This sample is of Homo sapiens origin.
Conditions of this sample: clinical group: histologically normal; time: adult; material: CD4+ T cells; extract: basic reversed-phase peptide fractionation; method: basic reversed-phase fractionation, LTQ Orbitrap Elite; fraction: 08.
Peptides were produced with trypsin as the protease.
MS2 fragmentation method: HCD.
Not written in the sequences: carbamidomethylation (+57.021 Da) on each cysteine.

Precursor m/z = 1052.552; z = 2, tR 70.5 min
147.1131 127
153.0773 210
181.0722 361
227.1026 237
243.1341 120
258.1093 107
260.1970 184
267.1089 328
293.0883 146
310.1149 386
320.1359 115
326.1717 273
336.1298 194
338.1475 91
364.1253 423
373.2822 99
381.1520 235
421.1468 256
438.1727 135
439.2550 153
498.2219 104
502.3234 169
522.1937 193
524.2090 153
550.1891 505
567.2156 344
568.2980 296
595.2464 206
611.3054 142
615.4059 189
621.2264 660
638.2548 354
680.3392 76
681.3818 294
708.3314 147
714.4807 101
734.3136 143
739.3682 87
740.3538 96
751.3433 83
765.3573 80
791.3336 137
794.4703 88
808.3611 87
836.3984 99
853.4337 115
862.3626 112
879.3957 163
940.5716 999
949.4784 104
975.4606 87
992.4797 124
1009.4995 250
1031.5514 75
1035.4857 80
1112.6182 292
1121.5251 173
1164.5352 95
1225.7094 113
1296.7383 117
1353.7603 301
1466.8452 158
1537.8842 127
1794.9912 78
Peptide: [Carbamyl]-HEAGEALGAIGDPEVLEILK
Posterior probability: 99%
Mods: carbamylation on the N-terminus
Chemical formula: C92H150N24O32
Theoretical neutral mass: 2103.0848 Da
Share of listed intensity explained: 57%
From protein: Deoxyhypusine hydroxylase (DOHH, Q9BU89)
Neutral mass: 2103.089 Da
Order not shown by the fragments: G11-D12, P13-E14
Peak assignments:
m/z 147.1131: y1
m/z 260.1970: y2
m/z 373.2822: y3
m/z 502.3234: y4
m/z 615.4059: y5
m/z 714.4807: y6
m/z 940.5716: y8
m/z 1112.6182: y10
m/z 1225.7094: y11
m/z 1296.7383: y12
m/z 1353.7603: y13
m/z 1466.8452: y14
m/z 1537.8842: y15
m/z 1794.9912: y18
m/z 181.0722: b1
m/z 310.1149: b2
m/z 381.1520: b3
m/z 438.1727: b4
m/z 567.2156: b5
m/z 638.2548: b6
m/z 751.3433: b7
m/z 808.3611: b8
m/z 879.3957: b9
m/z 992.4797: b10
m/z 1164.5352: b12
m/z 153.0773: a1
m/z 227.1026: int. PE
m/z 243.1341: int. LE
m/z 258.1093: int. EAG
m/z 326.1717: int. PEV
m/z 439.2550: int. PEVL
m/z 568.2980: int. PEVLE
m/z 681.3818: int. PEVLEI